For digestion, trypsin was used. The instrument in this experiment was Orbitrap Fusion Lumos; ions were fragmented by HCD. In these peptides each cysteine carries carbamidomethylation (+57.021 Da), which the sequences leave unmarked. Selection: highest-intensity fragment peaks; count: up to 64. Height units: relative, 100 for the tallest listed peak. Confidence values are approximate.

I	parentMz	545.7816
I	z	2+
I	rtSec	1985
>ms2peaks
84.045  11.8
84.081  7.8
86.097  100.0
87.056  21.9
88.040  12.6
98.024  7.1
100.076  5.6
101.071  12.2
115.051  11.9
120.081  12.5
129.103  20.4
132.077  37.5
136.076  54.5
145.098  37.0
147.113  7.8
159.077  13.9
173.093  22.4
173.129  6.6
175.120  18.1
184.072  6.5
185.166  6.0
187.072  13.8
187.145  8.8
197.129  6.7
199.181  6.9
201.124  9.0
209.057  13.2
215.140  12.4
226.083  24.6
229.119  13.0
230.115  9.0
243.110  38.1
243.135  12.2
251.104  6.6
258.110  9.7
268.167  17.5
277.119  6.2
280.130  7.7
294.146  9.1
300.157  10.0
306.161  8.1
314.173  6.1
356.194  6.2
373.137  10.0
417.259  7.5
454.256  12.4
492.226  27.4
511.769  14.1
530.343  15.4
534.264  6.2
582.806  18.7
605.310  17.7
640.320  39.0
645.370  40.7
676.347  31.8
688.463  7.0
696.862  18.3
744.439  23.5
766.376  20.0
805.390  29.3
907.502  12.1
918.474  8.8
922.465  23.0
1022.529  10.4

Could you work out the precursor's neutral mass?
Computed: 1089.549 Da. Method: (m/z − 1.00728) × 2.

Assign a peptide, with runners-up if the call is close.
ATIEALGEMR
Chance of being right: 99%
Other possibilities: none in contention

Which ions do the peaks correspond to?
{"imm(E-H2O)": 84.045, "imm(L/I)": 86.097, "a2": 145.098, "b2": 173.093, "y1": 175.120, "b3-H2O": 268.167, "internal-LGE": 300.157, "y2": 306.161, "internal-IEA": 314.173, "y4": 492.226, "y5": 605.310, "y6": 676.347, "y7": 805.390, "y8": 918.474}
Probable co-eluting peptide: NQIDAADYVDLNKR (3+, m/z 545.61): b2 243.110, b3 356.194, y3 417.259, y4 530.343, y5 645.370, y6 744.439, y7 907.502, y8 1022.529